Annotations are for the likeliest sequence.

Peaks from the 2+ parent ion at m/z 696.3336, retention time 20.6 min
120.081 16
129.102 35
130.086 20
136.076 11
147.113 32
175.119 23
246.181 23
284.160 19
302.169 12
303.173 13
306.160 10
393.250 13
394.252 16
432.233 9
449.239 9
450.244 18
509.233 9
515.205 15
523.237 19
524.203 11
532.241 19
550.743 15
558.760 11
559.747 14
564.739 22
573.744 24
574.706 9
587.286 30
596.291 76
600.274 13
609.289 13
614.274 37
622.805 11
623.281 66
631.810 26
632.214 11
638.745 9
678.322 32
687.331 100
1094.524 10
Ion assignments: y1-H2O = 129.102, y1-NH3 = 130.086, y1 = 147.113, y2 = 246.181, b9-H2O++ = 515.205, b10-H2O++ = 564.739, b10++ = 573.744, y10-H2O++ = 587.286, y10++ = 596.291, b11-H2O++ = 614.274, y11-H2O++ = 622.805, b11++ = 623.281, y11++ = 631.810, prec-H2O++ = 687.331, y9 = 1094.524
Likeliest peptide: EAPPMEKPEVVK and a calcium ion in place of two protons (+37.947 Da), position not fixed by the fragments 0.90
Organism: Homo sapiens; Measured neutral mass: 1390.653 Da

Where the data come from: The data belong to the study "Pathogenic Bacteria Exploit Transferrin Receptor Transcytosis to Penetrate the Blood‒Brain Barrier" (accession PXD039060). Organism: Homo sapiens. Experimental condition: strain: HBMEC (human brain microvascular endothelial cells). The digest was prepared with trypsin. The measurements used Q Exactive HF as the mass spectrometer and HCD for fragmentation.